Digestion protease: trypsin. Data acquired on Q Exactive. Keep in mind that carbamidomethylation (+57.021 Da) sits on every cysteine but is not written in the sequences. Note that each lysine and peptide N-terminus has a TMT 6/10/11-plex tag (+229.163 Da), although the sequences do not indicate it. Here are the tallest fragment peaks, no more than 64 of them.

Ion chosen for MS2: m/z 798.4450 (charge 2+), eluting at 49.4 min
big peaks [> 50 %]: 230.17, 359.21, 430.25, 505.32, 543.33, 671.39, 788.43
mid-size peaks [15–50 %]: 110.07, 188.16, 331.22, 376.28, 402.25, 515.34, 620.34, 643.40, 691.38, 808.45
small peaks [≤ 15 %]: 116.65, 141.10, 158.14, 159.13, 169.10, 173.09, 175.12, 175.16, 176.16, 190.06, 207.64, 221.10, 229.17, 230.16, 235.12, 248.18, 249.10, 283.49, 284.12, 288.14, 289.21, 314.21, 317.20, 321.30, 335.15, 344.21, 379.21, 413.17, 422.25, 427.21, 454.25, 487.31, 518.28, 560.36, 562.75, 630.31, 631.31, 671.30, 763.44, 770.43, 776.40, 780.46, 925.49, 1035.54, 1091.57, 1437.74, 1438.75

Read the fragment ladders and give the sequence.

At charge 2+, a precursor m/z of 798.4450 gives a neutral mass of 1594.875 Da.

We read the y series from the C-terminus, starting from water plus a proton (19.018):
y1 376.28: +357.26 = K(+229.16)
y2 505.32: +129.04 = E
y3 620.34: +115.02 = D
y4 691.38: +71.04 = A
y5 788.43: +97.05 = P
y6 925.49: +137.06 = H
Remainder from the last y ion to MH+: 670.39 = a gap, not read here

Stepping through the b ions from the N-terminus, beginning from a proton (1.007):
b1 359.21: +358.20 = E with the terminal +229.16
b2 430.25: +71.04 = A
b3 543.33: +113.08 = L/I
b4 671.39: +128.06 = Q
b5 808.45: +137.06 = H
b ion 1091.57: +283.12 = a gap that may be P + W (this step gives no order)
Difference between MH+ less water and the last b ion: 486.30 = a gap that may be E + K(+229.16) (this step gives no order)

EAIQHPADEK, calculated mass 1594.872 Da, is the peptide that was matched. These steps cannot tell L from I.

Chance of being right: 0.99
Peak identities: 110.07 is immonium H; 141.10 is PA-CO internal; 169.10 is PA internal; 230.17 is cleaved tag; 235.12 is HP internal; 284.12 is PAD internal; 331.22 is a1; 359.21 is b1; 376.28 is y1; 379.21 is IQH internal; 402.25 is a2; 413.17 is PADE internal; 430.25 is b2; 454.25 is y6-H2O 2+; 487.31 is y2-H2O; 505.32 is y2; 515.34 is a3; 518.28 is y7-H2O 2+; 543.33 is b3; 620.34 is y3; 643.40 is a4; 671.39 is b4; 691.38 is y4; 770.43 is y5-H2O; 780.46 is a5; 788.43 is y5; 808.45 is b5; 925.49 is y6; 1035.54 is y7-H2O; 1091.57 is b8